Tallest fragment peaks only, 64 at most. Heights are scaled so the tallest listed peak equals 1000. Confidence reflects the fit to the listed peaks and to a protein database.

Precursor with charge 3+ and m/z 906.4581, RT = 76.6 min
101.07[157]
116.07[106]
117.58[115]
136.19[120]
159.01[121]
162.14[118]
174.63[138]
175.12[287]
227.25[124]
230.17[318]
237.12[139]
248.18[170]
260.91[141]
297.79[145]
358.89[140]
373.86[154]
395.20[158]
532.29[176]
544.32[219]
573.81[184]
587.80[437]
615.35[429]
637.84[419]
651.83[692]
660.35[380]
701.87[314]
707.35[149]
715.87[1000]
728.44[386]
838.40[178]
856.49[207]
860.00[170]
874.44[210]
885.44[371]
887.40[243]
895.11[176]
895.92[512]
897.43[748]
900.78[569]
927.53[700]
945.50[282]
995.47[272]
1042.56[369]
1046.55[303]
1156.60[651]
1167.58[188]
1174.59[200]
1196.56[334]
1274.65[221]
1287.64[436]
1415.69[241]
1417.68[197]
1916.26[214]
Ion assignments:
175.12,y1
544.32,y4
615.35,y5
728.44,y6
856.49,y7
927.53,y8
1042.56,y9
1156.60,y10
1287.64,y11
1415.69,y12
945.50,b6
1046.55,b7
587.80,b8²⁺
651.83,b9²⁺
715.87,b10²⁺
838.40,b12²⁺
895.92,b13²⁺
995.47,b15²⁺
707.35,b10-NH3²⁺
887.40,b13-NH3²⁺
900.78,precursor-NH3³⁺
101.07,immonium Q
230.17,whole tag
Suggested sequence: [TMT6plex]-EREMVATQQQMNDAQLALQQR [secure, 99%]
Modified residues: a TMT 6/10/11-plex tag on the N-terminus; Theoretical neutral mass: 2716.3588 Da; Error: -2.3 ppm; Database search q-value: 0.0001; From protein: NADH dehydrogenase [ubiquinone] 1 beta subcomplex subunit 7 (NDUFB7, A0ABI8AS26)

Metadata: Sample organism: Felis catus. Recorded for this sample: material: kidney cortex. Proteins were subjected to digestion with trypsin. The experiment used Orbitrap Fusion Lumos as its mass spectrometer.